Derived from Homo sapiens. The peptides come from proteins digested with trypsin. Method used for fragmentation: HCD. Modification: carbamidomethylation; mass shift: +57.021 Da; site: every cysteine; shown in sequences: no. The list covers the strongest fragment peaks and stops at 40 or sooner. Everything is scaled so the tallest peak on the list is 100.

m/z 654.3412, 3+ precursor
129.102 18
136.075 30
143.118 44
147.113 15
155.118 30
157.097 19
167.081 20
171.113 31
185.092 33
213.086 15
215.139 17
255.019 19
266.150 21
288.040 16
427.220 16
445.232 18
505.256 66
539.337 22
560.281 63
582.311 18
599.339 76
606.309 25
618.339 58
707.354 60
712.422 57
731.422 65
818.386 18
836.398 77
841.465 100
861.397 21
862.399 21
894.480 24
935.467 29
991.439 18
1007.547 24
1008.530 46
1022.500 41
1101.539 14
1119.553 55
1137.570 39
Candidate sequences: {"(+42.01)-ITLTEIEPSVETTTQEK": "fairly high, 90%"}
Chemical formula: C84H141N19O34 | Error: +6.6 ppm | Explained intensity: 41% | Cleavages seen: 8 of 16 | Protein match: Reticulon-1 (RTN1, Q16799) | Residues: 283-299 | Residues whose order the peaks leave open: I1-E7, T14-E16
Marked peaks:
129.102 18 y1-H2O
136.075 30 unknown
143.118 44 unknown
147.113 15 y1
155.118 30 unknown
157.097 19 unknown
167.081 20 unknown
171.113 31 unknown
185.092 33 unknown
213.086 15 unknown
215.139 17 unknown
255.019 19 unknown
266.150 21 unknown
288.040 16 unknown
427.220 16 internal-IEPS
445.232 18 internal-TLTE
505.256 66 y4
539.337 22 unknown
560.281 63 y10++
582.311 18 b5-H2O
599.339 76 unknown
606.309 25 y5
618.339 58 unknown
707.354 60 y6
712.422 57 unknown
731.422 65 unknown
818.386 18 y7-H2O
836.398 77 y7
841.465 100 unknown
861.397 21 unknown
862.399 21 unknown
894.480 24 unknown
935.467 29 y8
991.439 18 unknown
1007.547 24 unknown
1008.530 46 b9-H2O
1022.500 41 y9
1101.539 14 y10-H2O
1119.553 55 y10
1137.570 39 unknown